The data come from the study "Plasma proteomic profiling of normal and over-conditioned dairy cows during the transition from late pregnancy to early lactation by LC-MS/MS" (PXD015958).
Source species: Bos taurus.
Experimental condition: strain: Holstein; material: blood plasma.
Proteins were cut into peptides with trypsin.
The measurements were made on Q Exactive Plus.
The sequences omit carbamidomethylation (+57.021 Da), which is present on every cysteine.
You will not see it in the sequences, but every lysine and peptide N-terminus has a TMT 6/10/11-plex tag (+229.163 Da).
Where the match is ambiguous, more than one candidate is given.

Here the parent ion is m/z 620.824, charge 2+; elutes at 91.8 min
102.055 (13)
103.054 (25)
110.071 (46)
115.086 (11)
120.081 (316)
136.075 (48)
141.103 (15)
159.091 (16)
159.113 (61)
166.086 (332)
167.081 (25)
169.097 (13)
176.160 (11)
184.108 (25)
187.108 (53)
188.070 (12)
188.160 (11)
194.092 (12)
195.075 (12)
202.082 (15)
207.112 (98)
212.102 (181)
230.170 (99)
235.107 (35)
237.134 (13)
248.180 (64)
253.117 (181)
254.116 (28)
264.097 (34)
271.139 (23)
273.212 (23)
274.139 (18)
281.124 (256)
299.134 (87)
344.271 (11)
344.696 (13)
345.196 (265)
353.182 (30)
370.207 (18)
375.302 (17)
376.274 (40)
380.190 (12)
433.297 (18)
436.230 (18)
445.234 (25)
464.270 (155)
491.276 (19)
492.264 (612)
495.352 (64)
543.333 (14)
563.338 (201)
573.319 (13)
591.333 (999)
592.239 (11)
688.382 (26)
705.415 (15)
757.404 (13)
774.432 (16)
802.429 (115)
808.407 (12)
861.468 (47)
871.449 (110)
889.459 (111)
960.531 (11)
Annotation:
* 591.333 = b3
* 492.264 = b2
* 166.086 = y1
* 120.081 = F immonium
* 345.196 = b1
* 281.124 = int PNS-H2O
* 563.338 = a3
* 212.102 = int PN
* 253.117 = y2
* 464.270 = a2
* 802.429 = b5
* 889.459 = b6
* 871.449 = b6-H2O
* 230.170 = tag ion
* 299.134 = int PNS
* 159.113 = int SV-CO
* 187.108 = int SV
* 861.468 = a6
* 235.107 = y2-H2O
* 688.382 = b4
* 184.108 = int PN-CO
* 274.139 = int SVS
* 774.432 = a5
* 202.082 = int NS
* 573.319 = b3-H2O
* 169.097 = int SV-H2O
Top hit: DFVPNSVSF
How sure: confident
Calculated monoisotopic mass: 1239.6338 Da
Intensity explained: 83%
Backbone bonds with an ion: 8 of 8
Observed mass: 1239.633 Da